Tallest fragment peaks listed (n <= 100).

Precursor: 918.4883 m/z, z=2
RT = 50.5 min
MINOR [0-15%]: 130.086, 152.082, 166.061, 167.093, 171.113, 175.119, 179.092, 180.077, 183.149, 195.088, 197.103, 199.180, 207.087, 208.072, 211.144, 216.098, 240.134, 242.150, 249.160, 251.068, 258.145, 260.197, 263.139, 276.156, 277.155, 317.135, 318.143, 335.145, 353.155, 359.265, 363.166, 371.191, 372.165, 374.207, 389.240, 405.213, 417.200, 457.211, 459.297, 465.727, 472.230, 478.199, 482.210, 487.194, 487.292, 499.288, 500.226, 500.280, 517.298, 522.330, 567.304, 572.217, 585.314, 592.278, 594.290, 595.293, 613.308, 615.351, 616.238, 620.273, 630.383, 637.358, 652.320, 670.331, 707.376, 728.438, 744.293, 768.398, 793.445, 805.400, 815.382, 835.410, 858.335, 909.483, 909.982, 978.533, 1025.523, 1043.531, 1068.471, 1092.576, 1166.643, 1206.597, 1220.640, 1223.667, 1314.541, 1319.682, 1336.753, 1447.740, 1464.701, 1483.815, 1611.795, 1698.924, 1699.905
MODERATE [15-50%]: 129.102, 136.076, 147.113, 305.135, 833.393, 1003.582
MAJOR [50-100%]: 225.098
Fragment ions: y1 +K (147.113) | y2 +E (276.156) | y3 +L (389.240) | y4 +Q (517.298) | y5 +L (630.383) | y6 +Y (793.445) | y8 +PI (1003.582) | y9 +Y (1166.643) | y10 +G (1223.667) | y11 +I (1336.753) | y12 +F (1483.815) | y14 +SQ (1698.924) | b2 +HS (225.098) | b3 +Q (353.155) | b4 +F (500.226) | b5 +I (613.308) | b6 +G (670.331) | b7 +Y (833.393) | b7++ (417.200) | b8++ +P (465.727) | b9 +I (1043.531) | b10 +Y (1206.597) | b11 +L (1319.682) | b12 +Q (1447.740) | y1-H2O (129.102) | y1-NH3 (130.086) | y2-H2O (258.145) | y4-H2O (499.288) | b2-H2O (207.087) | b3-H2O (335.145) | b4-H2O (482.210) | b5-H2O (595.293) | b6-H2O (652.320) | b7-H2O (815.382) | b8-NH3++ (457.211) | b9-H2O (1025.523) | a2 (197.103) | a4 (472.230) | a5 (585.314) | a7 (805.400) | precursor-H2O++ (909.483) | precursor-NH3++ (909.982) | internal IG (171.113) | internal PI-CO (183.149) | internal PI (211.144) | internal SQ (216.098) | internal LQ (242.150) | internal IY-CO (249.160) | internal IY (277.155) | internal GYP (318.143) | internal SQF (363.166) | internal QLE (371.191) | internal YPI (374.207) | internal YLQ (405.213) | internal PIYL (487.292) | internal PIYLQ (615.351) | internal PIYLQL (728.438) | imm Y (136.076)
Sequences that fit: {"HSQFIGYPIYLQLEK": 0.99}
Mods: none; Calculated monoisotopic mass: 1834.9618 Da; Error: +0.2 ppm; Matched intensity: 74%; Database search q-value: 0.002; Precursor neutral mass: 1834.962 Da

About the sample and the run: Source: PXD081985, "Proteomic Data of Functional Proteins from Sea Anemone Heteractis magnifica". The sample: organism: Heteractis magnifica; material: tentacle tissue. The sample was digested using trypsin. Fragment spectra were generated by HCD and measured on Q Exactive.